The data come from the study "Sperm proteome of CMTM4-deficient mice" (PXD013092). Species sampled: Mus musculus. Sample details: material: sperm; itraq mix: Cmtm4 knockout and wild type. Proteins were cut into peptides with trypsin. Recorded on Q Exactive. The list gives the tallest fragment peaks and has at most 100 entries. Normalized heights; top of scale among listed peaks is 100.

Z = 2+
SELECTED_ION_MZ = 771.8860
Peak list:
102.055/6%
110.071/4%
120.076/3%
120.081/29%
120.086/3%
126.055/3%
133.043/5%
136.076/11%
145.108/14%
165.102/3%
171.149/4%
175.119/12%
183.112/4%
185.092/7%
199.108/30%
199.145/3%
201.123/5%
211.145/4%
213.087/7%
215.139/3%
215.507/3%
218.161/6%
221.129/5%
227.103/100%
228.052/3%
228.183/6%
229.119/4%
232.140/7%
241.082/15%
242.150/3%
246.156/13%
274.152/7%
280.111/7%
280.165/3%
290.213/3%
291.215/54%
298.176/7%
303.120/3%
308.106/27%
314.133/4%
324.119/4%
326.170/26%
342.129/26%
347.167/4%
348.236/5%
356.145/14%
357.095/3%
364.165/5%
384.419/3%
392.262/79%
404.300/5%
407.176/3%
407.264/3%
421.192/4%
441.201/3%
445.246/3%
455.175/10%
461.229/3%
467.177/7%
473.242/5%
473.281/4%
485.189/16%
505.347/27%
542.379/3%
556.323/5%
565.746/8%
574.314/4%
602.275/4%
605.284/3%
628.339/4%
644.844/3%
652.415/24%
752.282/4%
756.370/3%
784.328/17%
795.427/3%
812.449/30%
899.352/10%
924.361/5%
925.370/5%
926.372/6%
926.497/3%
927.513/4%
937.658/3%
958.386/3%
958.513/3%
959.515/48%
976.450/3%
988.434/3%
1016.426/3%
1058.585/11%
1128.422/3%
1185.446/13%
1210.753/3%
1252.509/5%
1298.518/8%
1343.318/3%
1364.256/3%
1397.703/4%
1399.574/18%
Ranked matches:
#1 [+42.0106]-TDPEVFC[+57.0215]FITK[+144.1021], 99%
Modified residues: acetylation on the N-terminus, carbamidomethylation on C7 and an iTRAQ 4-plex tag on K11
Molecular formula: C68[13C]3H107N14[15N]O21S
Calculated mass: 1541.7558 Da
Precursor error: +1.1 ppm
Bond coverage: 8 of 10
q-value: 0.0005
Taxon: Mus musculus
Observed mass: 1541.757 Da
Peak identities: 291.215 (y1+), 392.262 (y2+), 505.347 (y3+), 652.415 (y4+), 812.449 (y5+), 959.515 (y6+), 1058.585 (y7+), 356.145 (b3+), 485.189 (b4+), 795.427 (y5-NH3+), 241.082 (b2-H2O+), 467.177 (b4-H2O+), 324.119 (DPE-H2O internal), 326.170 (PEV internal), 342.129 (DPE internal), 407.176 (VFC[+57.0215] internal), 421.192 (C[+57.0215]FI internal), 441.201 (DPEV internal), 455.175 (FC[+57.0215]F internal), 473.242 (PEVF internal), 102.055 (imm. E), 120.081 (imm. F), 133.043 (imm. C(cam)), 145.108 (whole tag)